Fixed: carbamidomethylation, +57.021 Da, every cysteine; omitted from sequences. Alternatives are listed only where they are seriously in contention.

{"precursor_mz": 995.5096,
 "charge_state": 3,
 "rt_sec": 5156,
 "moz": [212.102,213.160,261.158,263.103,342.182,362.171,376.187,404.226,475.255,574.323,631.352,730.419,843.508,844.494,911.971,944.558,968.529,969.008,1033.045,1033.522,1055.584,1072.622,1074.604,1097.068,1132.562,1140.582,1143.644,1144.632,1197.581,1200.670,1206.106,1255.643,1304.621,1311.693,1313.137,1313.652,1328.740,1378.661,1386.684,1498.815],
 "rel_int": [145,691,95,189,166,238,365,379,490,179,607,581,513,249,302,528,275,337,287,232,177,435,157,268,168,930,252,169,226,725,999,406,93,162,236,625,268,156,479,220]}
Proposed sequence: no peptide assigned
Neutral mass: 2983.507 Da

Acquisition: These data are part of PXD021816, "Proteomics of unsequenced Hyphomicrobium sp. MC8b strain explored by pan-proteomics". This one is from Hyphomicrobium sp. MC8b. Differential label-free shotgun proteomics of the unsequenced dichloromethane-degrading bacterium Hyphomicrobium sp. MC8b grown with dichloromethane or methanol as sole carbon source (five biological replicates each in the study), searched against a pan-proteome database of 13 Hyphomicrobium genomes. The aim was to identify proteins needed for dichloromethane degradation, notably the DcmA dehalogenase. Sample details: strain: MC8b; material: cells; medium: mineral minimal medium; time: exponential phase; genome: PRJEB40967. Digestion was done with trypsin. The measurements were made on Q Exactive HF.